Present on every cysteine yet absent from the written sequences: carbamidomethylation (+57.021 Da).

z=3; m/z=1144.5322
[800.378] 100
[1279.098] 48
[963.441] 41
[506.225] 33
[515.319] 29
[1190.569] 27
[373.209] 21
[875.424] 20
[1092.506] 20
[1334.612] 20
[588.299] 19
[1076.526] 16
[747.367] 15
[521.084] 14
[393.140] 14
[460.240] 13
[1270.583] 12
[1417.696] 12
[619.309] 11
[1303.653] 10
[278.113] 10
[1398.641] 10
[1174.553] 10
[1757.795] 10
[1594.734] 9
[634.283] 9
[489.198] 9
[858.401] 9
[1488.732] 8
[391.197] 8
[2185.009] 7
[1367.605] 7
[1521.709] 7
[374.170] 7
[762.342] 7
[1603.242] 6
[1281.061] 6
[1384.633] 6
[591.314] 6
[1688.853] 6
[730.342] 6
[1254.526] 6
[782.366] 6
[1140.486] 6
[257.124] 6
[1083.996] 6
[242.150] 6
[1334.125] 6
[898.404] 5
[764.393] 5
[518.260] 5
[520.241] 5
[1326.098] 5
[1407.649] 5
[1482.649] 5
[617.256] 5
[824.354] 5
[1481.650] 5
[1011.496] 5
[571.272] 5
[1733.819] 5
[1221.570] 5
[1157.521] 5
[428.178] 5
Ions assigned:
- 373.21: y3 +PEK
- 460.24: y4 +S
- 588.30: y5 +Q
- 800.38: y7 +PD
- 963.44: y8 +Y
- 1076.53: y9 +L
- 1190.57: y10 +N
- 1303.65: y11 +L
- 1417.70: y12 +N
- 1488.73: y13 +A
- 1733.82: y15 +NM
- 1092.51: y19²⁺
- 1279.10: y22²⁺ +PFE
- 391.20: b3 +INY
- 506.23: b4 +D
- 619.31: b5 +L
- 747.37: b6 +Q
- 875.42: b7 +Q
- 571.27: y5-NH3
- 782.37: y7-H2O
- 1084.00: y19-NH3²⁺
- 1270.58: y22-NH3²⁺
- 1334.61: y23-NH3²⁺
- 1398.64: y24-NH3²⁺
- 374.17: b3-NH3
- 489.20: b4-NH3
- 730.34: b6-NH3
- 858.40: b7-NH3
- 898.40: b15-NH3²⁺
- 591.31: a5
- 242.15: int(LQ)
- 257.12: int(QQ)
- 278.11: int(NY)
- 393.14: int(NYD)
- 428.18: int(PDQS)
- 520.24: int(YDLQ)
First choice: INYDLQQPFEPSHENMANLNLYPDQSPEK
Est. probability: 99%
Modified residues: none
Chemical formula: C151H223N39O51S
Share of listed intensity explained: 74%
Cleavages seen: 17 of 28
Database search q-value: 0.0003
Source protein: Pyrimidine/purine nucleotide 5'-monophosphate nucleosidase (GPY51_12835, A0A6L9JK45)
Taxon: Photorhabdus laumondii
Residues the ladder does not order: I1-Y3, P8-E10, P11-E14, N15-M16, P23-D24, P27-K29

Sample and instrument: Sample from Photorhabdus laumondii. Peptides were produced with trypsin as the protease. What were the spectra measured on? Q Exactive.